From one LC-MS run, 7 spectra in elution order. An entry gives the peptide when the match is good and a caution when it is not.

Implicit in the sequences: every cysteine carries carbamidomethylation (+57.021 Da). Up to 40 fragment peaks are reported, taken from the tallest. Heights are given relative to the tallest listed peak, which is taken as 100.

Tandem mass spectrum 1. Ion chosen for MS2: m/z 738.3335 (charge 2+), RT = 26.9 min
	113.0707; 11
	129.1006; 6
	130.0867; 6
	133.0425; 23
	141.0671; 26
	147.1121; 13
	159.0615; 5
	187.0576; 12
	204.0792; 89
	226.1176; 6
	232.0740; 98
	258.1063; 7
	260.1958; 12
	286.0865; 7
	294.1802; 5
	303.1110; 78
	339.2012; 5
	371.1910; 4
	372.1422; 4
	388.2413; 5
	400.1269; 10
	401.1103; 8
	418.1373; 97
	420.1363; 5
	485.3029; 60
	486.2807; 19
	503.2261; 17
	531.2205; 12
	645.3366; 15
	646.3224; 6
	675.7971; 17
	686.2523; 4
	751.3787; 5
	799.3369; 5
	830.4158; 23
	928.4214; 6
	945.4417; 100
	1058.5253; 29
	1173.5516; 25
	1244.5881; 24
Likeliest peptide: CAADIN(deam)GQCPGALK
Assignment confidence: 99%
Calculated mass: 1474.6544 Da | Intensity explained: 84% | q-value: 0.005 | Neutral mass: 1474.652 Da
Peak annotations: 945.44 -> y9, 232.07 -> b2, 418.14 -> b4, 204.08 -> a2, 303.11 -> b3, 485.30 -> y5, 1058.53 -> y10, 1173.55 -> y11, 1244.59 -> y12, 133.04 -> a1, 830.42 -> y8, 503.23 -> a5, 645.34 -> y6, 147.11 -> y1, 531.22 -> b5, 260.20 -> y2, 400.13 -> b4-H2O, 258.11 -> int AAD, 130.09 -> y1-NH3, 129.10 -> y1-H2O, 226.12 -> int PGA, 928.42 -> y9-NH3, 339.20 -> int PGAL, 371.19 -> int AADI

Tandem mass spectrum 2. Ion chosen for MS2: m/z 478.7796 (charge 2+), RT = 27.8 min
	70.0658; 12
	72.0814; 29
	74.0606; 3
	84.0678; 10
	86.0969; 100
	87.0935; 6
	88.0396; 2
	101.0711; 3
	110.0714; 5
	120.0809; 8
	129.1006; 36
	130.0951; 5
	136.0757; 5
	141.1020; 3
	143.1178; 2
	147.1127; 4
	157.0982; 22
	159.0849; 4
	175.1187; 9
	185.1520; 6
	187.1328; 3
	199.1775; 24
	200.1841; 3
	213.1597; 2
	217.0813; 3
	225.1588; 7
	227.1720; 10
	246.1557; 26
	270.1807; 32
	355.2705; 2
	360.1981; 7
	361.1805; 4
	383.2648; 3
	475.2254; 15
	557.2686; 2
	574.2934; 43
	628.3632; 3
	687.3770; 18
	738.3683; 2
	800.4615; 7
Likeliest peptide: GVLIVNN(deam)AR
Assignment confidence: 60%
Other candidates: GVLIVN(deam)NAR (40%)
These differ only in where the modification sits.
Neutral mass: 955.545 Da
Peak annotations (top candidate): 86.10 -> immonium L/I, 574.29 -> y5, 129.10 -> a2, 270.18 -> b3, 72.08 -> immonium V, 246.16 -> y2, 157.10 -> b2, 687.38 -> y6, 475.23 -> y4, 175.12 -> y1, 800.46 -> y7, 361.18 -> y3, 383.26 -> b4, 213.16 -> int VL, 557.27 -> y5-NH3, 355.27 -> a4

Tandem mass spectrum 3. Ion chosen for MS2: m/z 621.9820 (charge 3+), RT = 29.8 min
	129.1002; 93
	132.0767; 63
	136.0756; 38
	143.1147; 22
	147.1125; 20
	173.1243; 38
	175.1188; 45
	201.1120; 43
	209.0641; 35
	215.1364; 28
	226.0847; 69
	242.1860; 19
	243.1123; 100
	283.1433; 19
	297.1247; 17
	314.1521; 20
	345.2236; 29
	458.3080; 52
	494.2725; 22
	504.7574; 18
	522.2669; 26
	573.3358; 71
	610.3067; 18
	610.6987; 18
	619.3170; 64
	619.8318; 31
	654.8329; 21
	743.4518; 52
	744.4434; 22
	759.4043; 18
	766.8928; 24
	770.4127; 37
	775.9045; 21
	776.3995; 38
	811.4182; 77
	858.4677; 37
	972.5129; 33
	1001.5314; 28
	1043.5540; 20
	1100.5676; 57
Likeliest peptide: NQAELAHGANN(deam)GLDIAVR
Assignment confidence: 99%
Calculated mass: 1862.9235 Da | Intensity explained: 55% | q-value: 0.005 | Neutral mass: 1862.924 Da
Peak annotations: 243.11 -> b2, 811.42 -> y16++, 573.34 -> y5, 226.08 -> b2-NH3, 619.32 -> y12++, 1100.57 -> y11, 458.31 -> y4, 743.45 -> y7, 175.12 -> y1, 776.40 -> y15++ 13C, 858.47 -> y8, 972.51 -> y9, 345.22 -> y3, 766.89 -> y15-H2O++, 654.83 -> y13++, 775.90 -> y15++, 1043.55 -> y10, 610.31 -> y12-H2O++

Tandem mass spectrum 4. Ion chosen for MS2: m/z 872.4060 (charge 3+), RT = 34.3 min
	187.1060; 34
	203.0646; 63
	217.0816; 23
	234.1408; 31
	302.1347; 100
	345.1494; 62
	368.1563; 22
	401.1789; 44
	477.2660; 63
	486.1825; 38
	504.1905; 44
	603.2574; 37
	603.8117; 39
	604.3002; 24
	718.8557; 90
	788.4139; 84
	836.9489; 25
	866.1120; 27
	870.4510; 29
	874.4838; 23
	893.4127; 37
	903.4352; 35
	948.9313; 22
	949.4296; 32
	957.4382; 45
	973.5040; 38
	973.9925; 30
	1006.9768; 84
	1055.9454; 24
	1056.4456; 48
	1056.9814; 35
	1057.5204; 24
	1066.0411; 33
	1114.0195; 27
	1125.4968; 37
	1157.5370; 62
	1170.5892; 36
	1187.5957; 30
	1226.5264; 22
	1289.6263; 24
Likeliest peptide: SDVSDVVQAN(deam)EFEYKDPVDGSVSK
Assignment confidence: 80%
Other candidates: anything else (20%)
Neutral mass: 2614.196 Da
Peak annotations: 302.13 -> b3, 788.41 -> y8, 1006.98 -> y18++, 203.06 -> b2, 477.27 -> y5, 1157.54 -> y21++, 957.44 -> y17++, 504.19 -> b5, 486.18 -> b5-H2O, 893.41 -> y16++, 603.26 -> b6, 903.44 -> y9, 187.11 -> int VS, 949.43 -> y17-NH3++ 13C, 234.14 -> y2, 1114.02 -> y20++, 1226.53 -> b23-NH3++, 948.93 -> y17-NH3++

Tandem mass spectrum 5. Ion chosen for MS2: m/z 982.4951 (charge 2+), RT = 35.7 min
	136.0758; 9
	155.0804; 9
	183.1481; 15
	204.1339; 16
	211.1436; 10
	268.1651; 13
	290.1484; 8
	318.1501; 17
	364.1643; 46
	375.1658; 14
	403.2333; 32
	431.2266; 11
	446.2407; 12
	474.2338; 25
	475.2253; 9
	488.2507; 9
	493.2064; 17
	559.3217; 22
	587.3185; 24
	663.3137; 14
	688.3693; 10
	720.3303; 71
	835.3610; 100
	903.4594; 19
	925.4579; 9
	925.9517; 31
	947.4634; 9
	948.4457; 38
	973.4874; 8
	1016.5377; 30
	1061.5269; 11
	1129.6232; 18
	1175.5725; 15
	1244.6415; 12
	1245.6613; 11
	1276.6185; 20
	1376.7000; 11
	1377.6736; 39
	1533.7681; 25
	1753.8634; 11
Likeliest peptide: LPGYGVTTNIIN(deam)GGLECGK
Assignment confidence: 99%
Calculated mass: 1962.9721 Da | Intensity explained: 88% | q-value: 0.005 | Neutral mass: 1962.976 Da
Peak annotations: 835.36 -> y8, 720.33 -> y7, 364.16 -> y3, 1377.67 -> y13, 948.45 -> y9, 403.23 -> a4, 925.95 -> y18++, 1016.54 -> b10, 1533.77 -> y15, 474.23 -> int PGYGV, 587.32 -> b6, 559.32 -> a6, 1276.62 -> y12, 903.46 -> b9, 1129.62 -> b11, 493.21 -> y4, 204.13 -> y2, 1175.57 -> y11, 183.15 -> a2, 663.31 -> y6, 375.17 -> int PGYG, 268.17 -> b3, 1244.64 -> b12, 1061.53 -> y10, 431.23 -> b4, 688.37 -> b7, 211.14 -> b2, 136.08 -> immonium Y, 488.25 -> b5, 155.08 -> int PG, 973.49 -> p-H2O++

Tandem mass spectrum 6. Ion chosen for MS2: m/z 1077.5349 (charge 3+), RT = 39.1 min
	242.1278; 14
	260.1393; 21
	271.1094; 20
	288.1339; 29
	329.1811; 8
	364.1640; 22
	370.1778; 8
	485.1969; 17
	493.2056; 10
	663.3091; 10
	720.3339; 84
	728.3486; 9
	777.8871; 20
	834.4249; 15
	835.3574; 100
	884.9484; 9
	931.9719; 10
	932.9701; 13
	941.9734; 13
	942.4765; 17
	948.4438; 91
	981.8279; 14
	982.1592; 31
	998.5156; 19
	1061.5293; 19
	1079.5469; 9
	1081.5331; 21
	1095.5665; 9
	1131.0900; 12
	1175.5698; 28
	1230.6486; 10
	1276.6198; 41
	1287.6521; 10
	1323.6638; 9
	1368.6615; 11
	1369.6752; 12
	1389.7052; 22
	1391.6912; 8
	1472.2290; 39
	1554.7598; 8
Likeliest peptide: WTPSNADQAAGRLPGYGVITNIIN(deam)GGLECGK
Assignment confidence: 90%
Calculated mass: 3229.5826 Da | Intensity explained: 72% | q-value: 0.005 | Neutral mass: 3229.583 Da
Peak annotations: 835.36 -> y8, 948.44 -> y9, 720.33 -> y7, 1276.62 -> y12, 1472.23 -> y29++, 982.16 -> y29+++ 13C, 288.13 -> b2, 1175.57 -> y11, 364.16 -> y3, 1389.71 -> y13, 260.14 -> a2, 1061.53 -> y10, 485.20 -> int PSNAD, 981.83 -> y29+++, 1369.68 -> b13 13C, 1368.66 -> b13, 1287.65 -> y25++, 493.21 -> y4, 931.97 -> y18++, 663.31 -> y6, 329.18 -> int ITN

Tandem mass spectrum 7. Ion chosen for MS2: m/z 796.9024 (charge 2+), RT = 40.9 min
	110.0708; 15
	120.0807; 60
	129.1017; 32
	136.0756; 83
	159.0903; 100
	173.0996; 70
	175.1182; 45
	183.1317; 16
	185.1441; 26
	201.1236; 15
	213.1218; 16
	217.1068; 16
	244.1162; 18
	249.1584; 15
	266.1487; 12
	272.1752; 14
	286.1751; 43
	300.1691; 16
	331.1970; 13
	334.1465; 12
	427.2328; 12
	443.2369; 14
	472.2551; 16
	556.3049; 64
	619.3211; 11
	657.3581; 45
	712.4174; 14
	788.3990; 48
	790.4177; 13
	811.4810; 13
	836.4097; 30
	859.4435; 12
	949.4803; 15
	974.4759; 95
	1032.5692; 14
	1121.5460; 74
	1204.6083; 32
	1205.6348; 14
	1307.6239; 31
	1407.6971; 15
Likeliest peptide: TALWFWMTPQSPK
Assignment confidence: 99%
Calculated mass: 1591.7857 Da | Intensity explained: 54% | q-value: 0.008 | Neutral mass: 1591.790 Da
Peak annotations: 159.09 -> immonium W, 974.48 -> y8, 1121.55 -> y9, 556.30 -> y5, 120.08 -> immonium F, 788.40 -> y7, 657.36 -> y6, 286.18 -> b3, 129.10 -> y1-H2O, 1307.62 -> y10, 300.17 -> int LW, 472.26 -> b4, 272.18 -> int LW-CO, 331.20 -> y3, 619.32 -> b5

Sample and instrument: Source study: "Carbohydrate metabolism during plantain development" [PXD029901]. Organism: Musa AAB Group. Sample conditions: material: fruit pulp; extract: phenol extraction, ammonium acetate precipitation, tryptic digest. Proteins were subjected to digestion with trypsin. The instrument was Q Exactive.